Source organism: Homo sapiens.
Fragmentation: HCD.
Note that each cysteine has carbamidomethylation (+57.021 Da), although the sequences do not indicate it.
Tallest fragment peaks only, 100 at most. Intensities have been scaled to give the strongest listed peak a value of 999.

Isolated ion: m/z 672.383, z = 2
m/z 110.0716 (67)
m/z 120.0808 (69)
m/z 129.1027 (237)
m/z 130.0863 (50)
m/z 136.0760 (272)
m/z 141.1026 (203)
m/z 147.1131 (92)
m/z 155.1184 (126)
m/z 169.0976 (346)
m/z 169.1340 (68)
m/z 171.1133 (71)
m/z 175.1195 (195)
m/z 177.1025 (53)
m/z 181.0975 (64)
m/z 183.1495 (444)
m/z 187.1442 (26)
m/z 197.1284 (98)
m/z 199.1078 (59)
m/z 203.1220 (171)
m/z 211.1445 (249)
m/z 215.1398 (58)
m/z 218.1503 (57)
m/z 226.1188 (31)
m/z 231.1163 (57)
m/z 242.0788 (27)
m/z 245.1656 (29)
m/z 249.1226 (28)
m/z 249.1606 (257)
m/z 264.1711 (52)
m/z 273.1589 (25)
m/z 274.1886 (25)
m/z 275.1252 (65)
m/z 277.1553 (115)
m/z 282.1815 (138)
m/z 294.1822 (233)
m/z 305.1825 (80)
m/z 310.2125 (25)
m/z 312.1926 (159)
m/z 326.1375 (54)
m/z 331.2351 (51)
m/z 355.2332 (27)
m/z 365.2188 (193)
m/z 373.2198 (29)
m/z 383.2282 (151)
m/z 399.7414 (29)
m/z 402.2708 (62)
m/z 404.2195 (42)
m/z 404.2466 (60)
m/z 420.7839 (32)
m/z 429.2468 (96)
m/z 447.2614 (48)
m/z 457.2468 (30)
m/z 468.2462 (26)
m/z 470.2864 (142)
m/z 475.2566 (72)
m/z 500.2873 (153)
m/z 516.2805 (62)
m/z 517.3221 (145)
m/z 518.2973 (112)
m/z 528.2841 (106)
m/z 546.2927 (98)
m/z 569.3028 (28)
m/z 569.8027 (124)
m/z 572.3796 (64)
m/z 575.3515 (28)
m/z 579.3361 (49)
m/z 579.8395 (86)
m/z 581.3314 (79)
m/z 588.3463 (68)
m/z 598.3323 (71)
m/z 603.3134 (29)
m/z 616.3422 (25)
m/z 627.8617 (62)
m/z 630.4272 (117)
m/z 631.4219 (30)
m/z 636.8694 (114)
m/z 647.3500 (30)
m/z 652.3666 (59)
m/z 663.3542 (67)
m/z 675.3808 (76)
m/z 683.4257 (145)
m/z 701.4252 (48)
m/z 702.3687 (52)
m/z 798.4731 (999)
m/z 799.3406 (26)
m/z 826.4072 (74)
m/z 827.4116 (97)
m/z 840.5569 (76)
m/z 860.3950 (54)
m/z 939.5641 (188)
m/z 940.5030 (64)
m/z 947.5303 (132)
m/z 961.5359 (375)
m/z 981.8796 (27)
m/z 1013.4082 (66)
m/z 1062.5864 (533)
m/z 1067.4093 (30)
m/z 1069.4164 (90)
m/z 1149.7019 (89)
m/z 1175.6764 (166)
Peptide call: APITYPQ[+0.9840]GLALAK [99%]
PTMs: deamidation on Q7 | Molecular formula: C63H102N14O18 | Calculated mass: 1342.7497 Da | Explained intensity: 58% | Backbone bonds with an ion: 11 of 12 | Protein: Ras-related C3 botulinum toxin substrate 2 (RAC2, P15153) | Order taken from the database: G8-L9
Peak labels:
m/z 147.1131: y1
m/z 218.1503: y2
m/z 331.2351: y3
m/z 402.2708: y4
m/z 572.3796: y6
m/z 701.4252: y7
m/z 798.4731: y8
m/z 399.7414: y8++
m/z 961.5359: y9
m/z 1062.5864: y10
m/z 1175.6764: y11
m/z 588.3463: y11++
m/z 636.8694: y12++
m/z 169.0976: b2
m/z 282.1815: b3
m/z 383.2282: b4
m/z 546.2927: b5
m/z 129.1027: y1-H2O
m/z 130.0863: y1-NH3
m/z 579.3361: y11-H2O++
m/z 627.8617: y12-H2O++
m/z 264.1711: b3-H2O
m/z 365.2188: b4-H2O
m/z 528.2841: b5-H2O
m/z 141.1026: a2
m/z 355.2332: a4
m/z 518.2973: a5
m/z 171.1133: int(GL)
m/z 183.1495: int(PI-CO)
m/z 187.1442: int(IT-CO)
m/z 197.1284: int(IT-H2O)
m/z 211.1445: int(PI)
m/z 215.1398: int(IT)
m/z 294.1822: int(PIT-H2O)
m/z 312.1926: int(PIT)
m/z 468.2462: int(PQ[+0.9840]GLA)
m/z 475.2566: int(PITY)
m/z 581.3314: int(PQ[+0.9840]GLAL)
m/z 136.0760: immonium Y